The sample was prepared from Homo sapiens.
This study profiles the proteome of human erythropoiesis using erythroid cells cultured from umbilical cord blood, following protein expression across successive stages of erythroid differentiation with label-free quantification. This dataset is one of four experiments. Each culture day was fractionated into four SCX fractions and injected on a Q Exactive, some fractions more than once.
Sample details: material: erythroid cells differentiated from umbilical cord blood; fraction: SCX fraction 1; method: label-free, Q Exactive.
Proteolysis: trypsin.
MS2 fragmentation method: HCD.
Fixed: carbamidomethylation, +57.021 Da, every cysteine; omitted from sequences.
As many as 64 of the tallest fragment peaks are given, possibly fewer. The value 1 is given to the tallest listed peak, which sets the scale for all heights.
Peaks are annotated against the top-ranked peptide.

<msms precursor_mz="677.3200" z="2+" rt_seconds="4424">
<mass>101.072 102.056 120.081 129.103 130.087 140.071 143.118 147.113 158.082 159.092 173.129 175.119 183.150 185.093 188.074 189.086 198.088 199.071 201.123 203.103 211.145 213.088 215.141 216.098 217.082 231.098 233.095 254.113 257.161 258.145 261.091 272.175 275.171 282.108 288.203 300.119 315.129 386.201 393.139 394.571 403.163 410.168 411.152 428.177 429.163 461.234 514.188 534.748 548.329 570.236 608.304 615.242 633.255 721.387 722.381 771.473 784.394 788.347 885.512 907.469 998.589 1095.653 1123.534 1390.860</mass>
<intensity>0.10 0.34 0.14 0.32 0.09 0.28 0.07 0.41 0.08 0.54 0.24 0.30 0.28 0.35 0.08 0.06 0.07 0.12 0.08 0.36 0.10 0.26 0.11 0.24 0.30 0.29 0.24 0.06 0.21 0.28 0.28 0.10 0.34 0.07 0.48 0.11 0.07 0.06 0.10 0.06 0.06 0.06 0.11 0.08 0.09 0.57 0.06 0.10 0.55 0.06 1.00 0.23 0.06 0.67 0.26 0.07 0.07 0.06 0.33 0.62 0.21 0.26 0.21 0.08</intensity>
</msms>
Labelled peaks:
147.11	y1 +K
275.17	y2 +Q
461.23	y4 +GE
608.30	y5 +F
721.39	y6 +L
907.47	y7 +W
1123.53	y9 +SQ[+0.9840]
231.10	b2 +ET
633.26	b5 +SQ[+0.9840]W
129.10	y1-H2O
130.09	y1-NH3
257.16	y2-H2O
258.15	y2-NH3
386.20	y3-H2O
213.09	b2-H2O
300.12	b3-H2O
429.16	b4-H2O
615.24	b5-H2O
102.06	a1
203.10	a2
189.09	internal-TS
199.07	internal-SQ[+0.9840]-H2O
217.08	internal-SQ[+0.9840]
315.13	internal-GEQ
403.16	internal-SQ[+0.9840]W
101.07	immonium Q
120.08	immonium F
159.09	immonium W
Top candidate: ETSQ[+0.9840]WLFGEQK
Chance of being right: 0.99
Modifications: deamidation on Q4
Calculated mass: 1352.6248 Da
Error: +0.4 ppm
Bond coverage: 7 of 10
Protein's organism: Homo sapiens